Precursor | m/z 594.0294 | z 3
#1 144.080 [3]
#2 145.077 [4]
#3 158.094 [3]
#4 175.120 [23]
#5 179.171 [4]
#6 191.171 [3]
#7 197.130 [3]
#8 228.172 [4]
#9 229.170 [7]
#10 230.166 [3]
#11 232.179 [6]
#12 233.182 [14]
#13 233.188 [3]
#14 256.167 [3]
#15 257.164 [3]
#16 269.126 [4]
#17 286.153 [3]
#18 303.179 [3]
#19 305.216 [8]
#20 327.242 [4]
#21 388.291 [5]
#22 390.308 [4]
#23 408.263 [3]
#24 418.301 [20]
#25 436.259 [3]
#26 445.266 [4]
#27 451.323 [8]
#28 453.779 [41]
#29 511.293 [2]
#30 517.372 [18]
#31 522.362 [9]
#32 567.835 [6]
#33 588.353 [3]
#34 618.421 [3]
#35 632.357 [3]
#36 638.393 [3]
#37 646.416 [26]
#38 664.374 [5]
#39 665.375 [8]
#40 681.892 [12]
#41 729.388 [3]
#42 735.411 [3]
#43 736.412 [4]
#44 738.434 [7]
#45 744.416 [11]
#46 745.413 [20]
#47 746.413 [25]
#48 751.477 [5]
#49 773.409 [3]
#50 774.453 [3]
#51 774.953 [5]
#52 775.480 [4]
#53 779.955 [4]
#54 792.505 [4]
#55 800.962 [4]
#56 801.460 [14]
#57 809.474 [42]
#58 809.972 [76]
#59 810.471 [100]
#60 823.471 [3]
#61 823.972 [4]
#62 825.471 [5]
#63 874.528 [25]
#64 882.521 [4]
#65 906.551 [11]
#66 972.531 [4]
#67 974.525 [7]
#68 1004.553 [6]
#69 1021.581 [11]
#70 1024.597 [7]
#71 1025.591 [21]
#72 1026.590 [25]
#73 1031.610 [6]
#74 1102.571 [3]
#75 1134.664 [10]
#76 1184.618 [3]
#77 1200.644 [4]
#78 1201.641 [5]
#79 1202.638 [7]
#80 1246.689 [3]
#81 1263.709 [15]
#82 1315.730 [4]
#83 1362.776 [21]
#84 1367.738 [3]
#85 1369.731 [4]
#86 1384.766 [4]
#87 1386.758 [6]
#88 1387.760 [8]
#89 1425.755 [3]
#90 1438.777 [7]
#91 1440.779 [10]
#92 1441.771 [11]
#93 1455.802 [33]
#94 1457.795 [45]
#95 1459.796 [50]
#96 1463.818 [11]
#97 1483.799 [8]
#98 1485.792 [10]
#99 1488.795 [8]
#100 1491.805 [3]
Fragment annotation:
y1+ +R: 175.12
y2+ +Q: 303.18
y4+ +GK[TMTpro]: 792.51
y5+ +N: 906.55
y5++: 453.78
y6+ +D: 1021.58
y6++: 511.29
y7+ +I: 1134.66
y7++: 567.84
y8+ +E: 1263.71
y8++: 632.36
y9+ +V: 1362.78
y9++: 681.89
b1+ +[TMTpro]-L: 418.30
b2+ +V: 517.37
b3+ +E: 646.42
b5+ +ID: 874.53
y1-NH3+: 158.09
y2-NH3+: 286.15
y4-NH3+: 775.48
y5-NH3++: 445.27
y6-NH3+: 1004.55
y8-NH3+: 1246.69
a1+: 390.31
a3+: 618.42
parent-NH3+++: 588.35
whole tag: 305.22
ID: [TMTpro]-LVEIDNGK[TMTpro]QR
Estimated confidence: 99%
Elemental formula: C65[13C]14H136N18[15N]4O23
Theoretical neutral mass: 1779.0500 Da
Intensity explained: 27%
Organism: Mus musculus
Neutral mass: 1779.066 Da
Order not shown by the fragments: G7-K8

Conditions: The material is from Mus musculus. Sample details: run type: fraction series; material: hippocampus; fraction: 6. Peptides were produced with trypsin as the protease. Which instrument and fragmentation? Orbitrap Exploris 480 and HCD.